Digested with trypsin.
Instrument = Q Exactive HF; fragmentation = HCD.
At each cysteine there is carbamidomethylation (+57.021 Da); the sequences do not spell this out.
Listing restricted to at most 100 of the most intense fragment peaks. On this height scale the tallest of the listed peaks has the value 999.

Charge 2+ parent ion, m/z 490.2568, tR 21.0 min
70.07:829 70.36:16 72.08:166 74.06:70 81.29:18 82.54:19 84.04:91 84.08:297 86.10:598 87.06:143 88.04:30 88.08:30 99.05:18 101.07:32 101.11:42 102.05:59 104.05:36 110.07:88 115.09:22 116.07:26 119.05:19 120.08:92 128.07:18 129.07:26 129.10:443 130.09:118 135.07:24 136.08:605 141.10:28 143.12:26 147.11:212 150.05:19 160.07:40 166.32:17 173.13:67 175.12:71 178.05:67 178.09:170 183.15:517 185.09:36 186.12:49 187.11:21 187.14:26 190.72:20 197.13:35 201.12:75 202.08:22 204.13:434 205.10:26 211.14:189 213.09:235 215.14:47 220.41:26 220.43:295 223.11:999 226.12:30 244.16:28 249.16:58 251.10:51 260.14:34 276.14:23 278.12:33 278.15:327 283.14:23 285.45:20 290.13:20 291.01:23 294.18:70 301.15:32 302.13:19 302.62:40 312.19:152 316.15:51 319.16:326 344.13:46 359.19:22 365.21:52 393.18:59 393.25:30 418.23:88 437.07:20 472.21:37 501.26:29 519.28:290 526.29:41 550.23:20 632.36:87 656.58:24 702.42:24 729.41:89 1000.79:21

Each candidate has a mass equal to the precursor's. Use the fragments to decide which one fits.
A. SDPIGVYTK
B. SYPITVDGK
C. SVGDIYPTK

Option B, SYPITVDGK. Matched fragment ions of the b and y series: 1 for A, 10 for B and 2 for C.

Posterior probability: 0.99
Annotated peaks:
| m/z | ion |
|---|---|
| 70.07 | immonium P |
| 72.08 | immonium V |
| 74.06 | immonium T |
| 84.08 | immonium K-17 |
| 86.10 | immonium L/I |
| 88.04 | immonium D |
| 101.11 | immonium K |
| 129.10 | y1-18 |
| 130.09 | y1-17 |
| 136.08 | immonium Y |
| 147.11 | y1 |
| 173.13 | int. TV-28 |
| 183.15 | int. PI-28 |
| 186.12 | y2-18 |
| 187.11 | y2-17 |
| 187.14 | int. IT-28 |
| 197.13 | int. IT-18 |
| 201.12 | int. TV |
| 204.13 | y2 |
| 211.14 | int. PI |
| 215.14 | int. IT |
| 223.11 | a2 |
| 251.10 | b2 |
| 260.14 | y5^2 |
| 294.18 | int. PIT-18 |
| 301.15 | y3-18 |
| 302.13 | y3-17 |
| 312.19 | int. PIT |
| 316.15 | int. TVD |
| 319.16 | y3 |
| 365.21 | y7^2 |
| 418.23 | y4 |
| 501.26 | y5-18 |
| 519.28 | y5 |
| 526.29 | int. PITVD |
| 632.36 | y6 |
| 729.41 | y7 |